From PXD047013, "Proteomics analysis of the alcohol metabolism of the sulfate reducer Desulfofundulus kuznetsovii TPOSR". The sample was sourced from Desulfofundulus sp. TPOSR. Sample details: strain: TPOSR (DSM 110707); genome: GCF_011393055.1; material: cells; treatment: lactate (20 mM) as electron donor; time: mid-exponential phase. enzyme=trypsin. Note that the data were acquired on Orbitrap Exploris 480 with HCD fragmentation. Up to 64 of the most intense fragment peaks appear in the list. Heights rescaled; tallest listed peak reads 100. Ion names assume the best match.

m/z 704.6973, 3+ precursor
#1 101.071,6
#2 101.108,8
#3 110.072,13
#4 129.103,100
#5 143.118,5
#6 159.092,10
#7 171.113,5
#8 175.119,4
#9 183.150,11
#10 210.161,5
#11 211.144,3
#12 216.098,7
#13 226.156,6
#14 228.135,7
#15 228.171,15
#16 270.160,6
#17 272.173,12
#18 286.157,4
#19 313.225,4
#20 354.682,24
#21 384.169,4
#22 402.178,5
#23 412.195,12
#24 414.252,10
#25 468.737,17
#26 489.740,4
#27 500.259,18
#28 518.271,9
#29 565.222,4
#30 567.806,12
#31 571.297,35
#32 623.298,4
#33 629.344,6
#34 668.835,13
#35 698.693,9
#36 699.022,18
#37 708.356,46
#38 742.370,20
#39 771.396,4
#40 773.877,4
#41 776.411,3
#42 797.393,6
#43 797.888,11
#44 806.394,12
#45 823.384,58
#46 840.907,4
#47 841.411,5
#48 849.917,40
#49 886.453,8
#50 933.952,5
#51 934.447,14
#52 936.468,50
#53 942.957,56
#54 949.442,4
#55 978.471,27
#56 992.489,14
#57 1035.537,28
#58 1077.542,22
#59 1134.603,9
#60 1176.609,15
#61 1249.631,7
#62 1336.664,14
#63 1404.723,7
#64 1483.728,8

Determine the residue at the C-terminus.
R, that is, arginine.

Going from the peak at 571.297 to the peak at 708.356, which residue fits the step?
Gap of 137.059 observed, consistent with residue mass 137.059 for histidine (H).

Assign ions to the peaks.
175.119 y1+
272.173 y2+
500.259 y4+
571.297 y5+
708.356 y6+
354.682 y6++
823.384 y7+
412.195 y7++
936.468 y8+
468.737 y8++
1035.537 y9+
518.271 y9++
1134.603 y10+
567.806 y10++
1249.631 y11+
1336.664 y12+
668.835 y12++
1483.728 y13+
742.370 y13++
806.394 y14++
849.917 y15++
942.957 y16++
992.489 y17++
228.171 b2+
414.252 b3+
629.344 b5+
776.411 b6+
978.471 b8+
489.740 b8++
1077.542 b9+
1176.609 b10+
1404.723 b12+
771.396 b13++
797.393 y14-H2O++
797.888 y14-NH3++
840.907 y15-H2O++
841.411 y15-NH3++
933.952 y16-H2O++
934.447 y16-NH3++
210.161 b2-H2O+
211.144 b2-NH3+
101.108 a1+
698.693 precursor-H2O+++
699.022 precursor-NH3+++
216.098 internal SQ
286.157 internal VW
384.169 internal WSQ-H2O
402.178 internal WSQ
101.071 immonium Q
110.072 immonium H
159.092 immonium W

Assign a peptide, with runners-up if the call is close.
{"KVWSQFSDVVIDHANNPR": "confident, 99%"}

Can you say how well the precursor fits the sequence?
Since the calculated m/z is 704.6922, the error works out to +7.2 ppm.

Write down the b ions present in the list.
b2, b3, b5, b6, b8, b9, b10, b12 and b13.